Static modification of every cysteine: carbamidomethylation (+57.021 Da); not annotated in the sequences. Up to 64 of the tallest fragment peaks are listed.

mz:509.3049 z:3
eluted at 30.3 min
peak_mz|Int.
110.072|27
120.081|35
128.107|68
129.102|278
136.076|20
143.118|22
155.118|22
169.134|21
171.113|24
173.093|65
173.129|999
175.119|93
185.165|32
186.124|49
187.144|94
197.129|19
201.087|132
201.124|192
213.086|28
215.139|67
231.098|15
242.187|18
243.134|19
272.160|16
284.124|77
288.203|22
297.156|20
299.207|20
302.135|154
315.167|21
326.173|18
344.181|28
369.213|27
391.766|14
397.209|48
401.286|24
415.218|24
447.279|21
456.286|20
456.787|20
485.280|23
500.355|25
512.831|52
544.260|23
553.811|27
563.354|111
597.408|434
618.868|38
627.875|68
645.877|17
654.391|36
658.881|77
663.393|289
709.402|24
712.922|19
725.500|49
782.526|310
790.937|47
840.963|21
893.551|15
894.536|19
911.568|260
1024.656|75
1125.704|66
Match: TVAETLEGKPVIIR - 0.99
Precursor error: +3.5 ppm
Share of listed intensity explained: 83%
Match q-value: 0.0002
From protein: Phosphoenolpyruvate-protein phosphotransferase (ptsP, B0MJA7)
Protein positions: 317-330
Organism: Anaerostipes caccae
Residues the ladder does not order: none
Interpreted peaks: 143.118 VA-28 internal, 169.134 PV-28 internal, 171.113 VA internal, 173.093 AE-28 internal, 173.129 a(2), 175.119 y(1), 186.124 GK internal, 187.144 TL-28 internal, 197.129 PV internal, 201.087 AE internal, 201.124 b(2), 213.086 ET-18 internal, 215.139 TL internal, 231.098 ET internal, 243.134 LE internal, 272.160 b(3), 284.124 AET-18 internal, 288.203 y(2), 297.156 EGK-18 internal, 299.207 y(5)^2+, 302.135 AET internal, 315.167 EGK internal, 326.173 ETL-18 internal, 344.181 ETL internal, 391.766 y(7)^2+, 401.286 y(3), 415.218 AETL internal, 447.279 y(8)-18^2+, 456.286 y(8)^2+, 456.787 y(8)^2+ isotope, 500.355 y(4), 512.831 y(9)^2+, 563.354 y(10)^2+, 597.408 y(5), 618.868 y(11)-18^2+, 627.875 y(11)^2+, 654.391 y(12)-18^2+, 663.393 y(12)^2+, 712.922 y(13)^2+, 725.500 y(6), 782.526 y(7), 893.551 y(8)-18, 894.536 y(8)-17, 911.568 y(8), 1024.656 y(9), 1125.704 y(10)

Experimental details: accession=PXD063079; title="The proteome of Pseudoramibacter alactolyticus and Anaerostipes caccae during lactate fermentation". The study covers Anaerostipes caccae and Pseudoramibacter alactolyticus. The sample: material: cells; time: mid-exponential phase. The protein sample was treated with trypsin for digestion. Spectra from Q Exactive, fragmentation method HCD.